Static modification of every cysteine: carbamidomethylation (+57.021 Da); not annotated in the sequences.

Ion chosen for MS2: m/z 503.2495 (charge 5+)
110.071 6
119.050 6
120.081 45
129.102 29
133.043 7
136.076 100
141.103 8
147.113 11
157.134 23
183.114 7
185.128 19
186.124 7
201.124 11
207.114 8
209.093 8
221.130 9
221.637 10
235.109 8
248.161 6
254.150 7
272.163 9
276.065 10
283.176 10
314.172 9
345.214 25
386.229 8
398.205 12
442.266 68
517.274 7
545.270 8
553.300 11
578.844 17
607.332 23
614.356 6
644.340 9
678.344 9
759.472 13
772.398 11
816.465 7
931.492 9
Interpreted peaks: y1 +K at 147.11, y2 +T at 248.16, y3 +P at 345.21, y4 +P at 442.27, y4++ at 221.64, y7 +FVQ at 816.47, y8 +D at 931.49, y11++ +PGK at 607.33, b2 +IA at 185.13, b3 +S at 272.16, y1-H2O at 129.10, y5-NH3 at 553.30, b3-H2O at 254.15, a2 at 157.13, internal-GK at 186.12, internal-SF-CO at 207.11, internal-SF at 235.11, internal-CD at 276.07, internal-PGK at 283.18, internal-PGKD at 398.21, internal-PGKDF at 545.27, internal-PGKDFV at 644.34, Imm-F at 120.08, Imm-C(cam) at 133.04, Imm-Y at 136.08
Best candidate: IASFSQNCDIYPGKDFVQPPTK
Confidence: probable, 90%
Lower-ranked matches: nothing close
Mods: only the fixed ones; Mass error: +0.3 ppm; Bond coverage: 9 of 21; Protein: Kininogen-1 (KNG1, P01042); Location: 241-262; Taxon: Homo sapiens

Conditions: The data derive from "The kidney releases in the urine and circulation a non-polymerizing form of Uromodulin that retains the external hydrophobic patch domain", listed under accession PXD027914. Sample from Homo sapiens. Sample conditions: material: urine; method: Orbitrap Exploris 480, FAIMS 3 compensation voltages, 180 min gradient. The protein sample was treated with trypsin for digestion. Fragmentation technique: HCD.